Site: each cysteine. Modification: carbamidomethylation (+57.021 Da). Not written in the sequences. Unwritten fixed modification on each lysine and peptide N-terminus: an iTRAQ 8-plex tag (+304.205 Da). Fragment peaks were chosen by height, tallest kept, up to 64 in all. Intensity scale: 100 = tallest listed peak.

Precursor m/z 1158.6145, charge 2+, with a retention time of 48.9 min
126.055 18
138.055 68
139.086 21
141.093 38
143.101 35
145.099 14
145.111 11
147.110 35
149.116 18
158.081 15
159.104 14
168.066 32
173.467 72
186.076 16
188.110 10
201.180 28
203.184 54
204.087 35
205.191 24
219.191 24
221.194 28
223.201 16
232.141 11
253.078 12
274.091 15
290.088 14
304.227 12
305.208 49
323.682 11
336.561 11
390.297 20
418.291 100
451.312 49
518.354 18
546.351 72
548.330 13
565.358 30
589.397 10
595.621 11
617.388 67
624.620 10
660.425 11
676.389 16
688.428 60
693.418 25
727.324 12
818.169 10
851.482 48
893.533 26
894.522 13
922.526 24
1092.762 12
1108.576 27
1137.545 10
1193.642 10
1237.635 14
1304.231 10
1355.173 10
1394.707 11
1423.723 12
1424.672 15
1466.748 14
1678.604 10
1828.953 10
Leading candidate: LQAAYAGEEADSIQNK, probability 99%
Molecular formula: C86[13C]14H162N26[15N]2O34; Measured neutral mass: 2315.214 Da
Identified fragments: 390.297 -> a1+, 418.291 -> b1+, 451.312 -> y1+, 518.354 -> a2+, 546.351 -> b2+, 548.330 -> y2-NH3+, 565.358 -> y2+, 589.397 -> a3+, 617.388 -> b3+, 676.389 -> y3-NH3+, 688.428 -> b4+, 693.418 -> y3+, 851.482 -> b5+, 893.533 -> y5+, 922.526 -> b6+, 1108.576 -> b8+, 1237.635 -> b9+, 1394.707 -> y10+

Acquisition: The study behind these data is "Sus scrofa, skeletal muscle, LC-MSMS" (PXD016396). This sample is of Sus scrofa domesticus origin. For digestion, trypsin was used. Fragmentation by HCD; spectra measured on Orbitrap Fusion.